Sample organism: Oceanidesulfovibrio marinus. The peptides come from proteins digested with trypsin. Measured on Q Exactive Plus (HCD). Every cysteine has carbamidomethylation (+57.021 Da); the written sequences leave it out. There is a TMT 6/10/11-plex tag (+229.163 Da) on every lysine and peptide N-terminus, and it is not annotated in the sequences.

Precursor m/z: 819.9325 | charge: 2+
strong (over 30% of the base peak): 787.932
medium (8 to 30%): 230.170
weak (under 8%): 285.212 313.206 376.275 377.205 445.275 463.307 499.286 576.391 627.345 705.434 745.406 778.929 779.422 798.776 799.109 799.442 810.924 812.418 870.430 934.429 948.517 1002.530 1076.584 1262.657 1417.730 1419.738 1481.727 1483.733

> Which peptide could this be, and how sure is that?
M(ox)WQQDELSK 99%

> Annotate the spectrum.
230.17 (tag ion), 376.28 (y1), 377.21 (b1), 463.31 (y2), 499.29 (b2-CH4SO), 576.39 (y3), 627.35 (b3-CH4SO), 705.43 (y4), 787.93 (precursor-CH4SO^2), 810.92 (precursor-H2O^2), 870.43 (b5-CH4SO), 934.43 (b5), 948.52 (y6), 1076.58 (y7), 1262.66 (y8)

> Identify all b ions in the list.
b1 and b5.